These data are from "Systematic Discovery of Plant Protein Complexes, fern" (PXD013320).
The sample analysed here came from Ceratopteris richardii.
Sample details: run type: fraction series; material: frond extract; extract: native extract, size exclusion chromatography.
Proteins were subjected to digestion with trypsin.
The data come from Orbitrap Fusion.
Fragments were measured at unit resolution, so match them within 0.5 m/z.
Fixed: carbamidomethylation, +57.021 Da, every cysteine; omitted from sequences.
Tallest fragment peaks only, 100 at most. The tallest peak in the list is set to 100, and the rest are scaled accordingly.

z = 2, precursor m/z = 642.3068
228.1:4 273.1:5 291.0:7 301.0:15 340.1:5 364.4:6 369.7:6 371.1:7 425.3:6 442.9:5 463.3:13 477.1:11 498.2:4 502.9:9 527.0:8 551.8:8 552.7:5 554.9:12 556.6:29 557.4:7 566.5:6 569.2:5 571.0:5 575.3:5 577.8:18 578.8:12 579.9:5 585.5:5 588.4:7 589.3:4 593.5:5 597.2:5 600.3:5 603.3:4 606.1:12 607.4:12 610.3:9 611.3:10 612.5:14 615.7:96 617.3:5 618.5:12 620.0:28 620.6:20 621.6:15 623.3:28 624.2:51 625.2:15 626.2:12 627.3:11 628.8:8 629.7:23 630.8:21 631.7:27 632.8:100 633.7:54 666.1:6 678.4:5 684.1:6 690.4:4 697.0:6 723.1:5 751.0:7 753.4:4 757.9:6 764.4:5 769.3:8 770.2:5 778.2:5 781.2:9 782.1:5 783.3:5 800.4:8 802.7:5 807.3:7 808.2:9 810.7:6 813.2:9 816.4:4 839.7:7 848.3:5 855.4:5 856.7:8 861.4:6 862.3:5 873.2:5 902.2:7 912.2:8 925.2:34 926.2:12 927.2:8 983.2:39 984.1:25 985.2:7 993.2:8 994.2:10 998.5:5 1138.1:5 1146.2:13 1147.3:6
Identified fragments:
ion	m/z
y3	291.0
b2	301.0
a4	442.9
y5	502.9
prec-18(2+)	632.8
y6	666.1
b6	781.2
b6 M+1	782.1
y7	813.2
y9	983.2
y9 M+1	984.1
b8	993.2
y10	1146.2
y10 M+1	1147.3
Plausible peptides:
1. HYGLFYPDGSK (prob. 90%)
Elemental formula: C61H82N14O17
Precursor error: +0.6 ppm
Matched intensity: 21%
Cleavages seen: 6 of 10
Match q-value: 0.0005
Species: Ceratopteris richardii
Observed mass: 1282.599 Da
Order not fixed by the main ion series: G3-L4, P7-D8, G9-K11